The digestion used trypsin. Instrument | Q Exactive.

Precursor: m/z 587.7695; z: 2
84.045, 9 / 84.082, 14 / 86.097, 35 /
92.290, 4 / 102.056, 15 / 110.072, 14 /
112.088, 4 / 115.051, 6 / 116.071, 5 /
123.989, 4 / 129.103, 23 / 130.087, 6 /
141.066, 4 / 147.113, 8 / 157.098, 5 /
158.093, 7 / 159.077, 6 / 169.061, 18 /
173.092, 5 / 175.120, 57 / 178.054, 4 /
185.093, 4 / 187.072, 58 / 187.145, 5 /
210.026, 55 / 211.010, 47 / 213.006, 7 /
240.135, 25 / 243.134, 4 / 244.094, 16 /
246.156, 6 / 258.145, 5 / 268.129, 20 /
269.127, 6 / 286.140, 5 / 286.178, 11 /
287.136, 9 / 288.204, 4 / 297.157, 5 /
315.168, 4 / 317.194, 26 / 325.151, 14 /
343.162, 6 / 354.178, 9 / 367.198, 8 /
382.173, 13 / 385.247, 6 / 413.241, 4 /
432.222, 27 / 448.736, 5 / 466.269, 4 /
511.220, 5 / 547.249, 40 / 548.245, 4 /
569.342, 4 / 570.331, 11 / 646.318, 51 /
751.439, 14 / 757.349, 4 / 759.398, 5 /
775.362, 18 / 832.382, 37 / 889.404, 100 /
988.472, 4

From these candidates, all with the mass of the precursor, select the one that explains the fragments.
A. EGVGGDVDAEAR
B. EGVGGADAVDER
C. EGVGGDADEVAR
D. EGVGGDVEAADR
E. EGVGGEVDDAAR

E fits best.

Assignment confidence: 0.99
What each peak is: y(1) = 175.120, y(2) = 246.156, y(3) = 317.194, y(4) = 432.222, y(5) = 547.249, y(6) = 646.318, y(7) = 775.362, y(8) = 832.382, y(9) = 889.404, y(10) = 988.472, b(2) = 187.072, b(3) = 286.140, b(4) = 343.162, y(1)-NH3 = 158.093, y(7)-H2O = 757.349, b(2)-H2O = 169.061, b(3)-H2O = 268.129, b(4)-H2O = 325.151, b(5)-H2O = 382.173, b(6)-H2O = 511.220, a(1) = 102.056, a(2) = 159.077, a(3) = 258.145, a(4) = 315.168, int GG = 115.051, int GV-CO = 129.103, int GV = 157.098, int GGE = 244.094, imm E-H2O = 84.045, imm R-NH3 = 112.088